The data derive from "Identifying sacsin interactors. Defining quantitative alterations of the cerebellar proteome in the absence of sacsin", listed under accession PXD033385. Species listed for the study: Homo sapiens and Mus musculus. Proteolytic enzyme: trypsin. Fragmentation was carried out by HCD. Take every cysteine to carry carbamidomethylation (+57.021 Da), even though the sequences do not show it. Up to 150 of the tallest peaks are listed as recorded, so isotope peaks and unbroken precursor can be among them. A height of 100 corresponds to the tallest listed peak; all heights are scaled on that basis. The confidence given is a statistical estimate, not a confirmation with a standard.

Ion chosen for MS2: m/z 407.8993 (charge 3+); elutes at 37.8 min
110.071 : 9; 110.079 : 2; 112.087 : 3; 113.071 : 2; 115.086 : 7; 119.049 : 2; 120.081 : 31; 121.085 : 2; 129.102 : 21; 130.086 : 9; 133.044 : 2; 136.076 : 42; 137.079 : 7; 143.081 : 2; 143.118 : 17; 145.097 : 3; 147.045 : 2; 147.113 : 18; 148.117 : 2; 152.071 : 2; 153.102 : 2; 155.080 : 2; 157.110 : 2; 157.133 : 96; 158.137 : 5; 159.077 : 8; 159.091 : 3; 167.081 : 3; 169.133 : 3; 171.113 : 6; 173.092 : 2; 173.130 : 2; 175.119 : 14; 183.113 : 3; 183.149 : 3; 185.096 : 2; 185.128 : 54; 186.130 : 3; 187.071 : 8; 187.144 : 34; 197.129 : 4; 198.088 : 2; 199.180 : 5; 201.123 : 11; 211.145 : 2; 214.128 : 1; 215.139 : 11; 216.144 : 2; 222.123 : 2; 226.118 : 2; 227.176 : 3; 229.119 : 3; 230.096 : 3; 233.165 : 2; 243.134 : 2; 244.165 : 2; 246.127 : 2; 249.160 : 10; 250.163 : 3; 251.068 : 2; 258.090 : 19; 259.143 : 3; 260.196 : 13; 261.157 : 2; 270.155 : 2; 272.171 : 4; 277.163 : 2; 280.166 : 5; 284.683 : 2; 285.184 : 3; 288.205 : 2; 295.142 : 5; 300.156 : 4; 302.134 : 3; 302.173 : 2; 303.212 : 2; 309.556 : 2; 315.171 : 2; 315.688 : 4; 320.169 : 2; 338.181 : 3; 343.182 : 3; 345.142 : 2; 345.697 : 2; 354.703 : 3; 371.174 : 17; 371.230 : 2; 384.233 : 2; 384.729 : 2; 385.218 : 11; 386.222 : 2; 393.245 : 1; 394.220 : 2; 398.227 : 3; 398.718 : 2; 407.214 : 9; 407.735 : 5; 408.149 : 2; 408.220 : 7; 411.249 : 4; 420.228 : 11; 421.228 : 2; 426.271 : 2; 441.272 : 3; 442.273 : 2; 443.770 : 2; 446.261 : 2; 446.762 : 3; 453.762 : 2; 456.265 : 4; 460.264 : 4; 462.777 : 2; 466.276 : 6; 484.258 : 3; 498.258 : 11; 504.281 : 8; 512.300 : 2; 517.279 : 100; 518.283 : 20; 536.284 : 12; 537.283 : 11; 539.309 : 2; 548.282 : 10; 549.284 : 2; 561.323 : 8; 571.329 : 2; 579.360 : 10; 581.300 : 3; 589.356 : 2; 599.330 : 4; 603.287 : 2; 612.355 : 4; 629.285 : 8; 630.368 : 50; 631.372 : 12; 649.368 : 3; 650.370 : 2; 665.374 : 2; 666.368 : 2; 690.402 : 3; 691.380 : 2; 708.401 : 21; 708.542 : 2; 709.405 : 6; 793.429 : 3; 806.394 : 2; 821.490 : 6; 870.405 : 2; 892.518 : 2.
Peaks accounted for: 136.076 (Y immonium); 187.144 (a2); 708.401 (y5); 129.102 (y1-H2O); 147.113 (y1); 215.139 (b2); 579.360 (y4); 130.086 (y1-NH3); 504.281 (y8^2); 137.079 (Y immonium iso1); 709.405 (y5 iso1); 466.276 (y3); 821.490 (y6); 197.129 (b2-H2O); 300.156 (int(LDA)); 411.249 (y6^2); 112.087 (R-NH3 immonium); 446.762 (y7^2); 354.703 (y5^2); 690.402 (y5-H2O); 691.380 (y5-NH3); 303.212 (y2); 892.518 (y7); 345.697 (y5-H2O^2); 148.117 (y1 iso1); 302.173 (a3); 216.144 (b2 iso1)
Proposed sequence: TLDAIELYRK
Conf.: almost certain
Alternatives: n/a
Formula: C55H92N14O17; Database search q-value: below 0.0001; Measured neutral mass: 1220.676 Da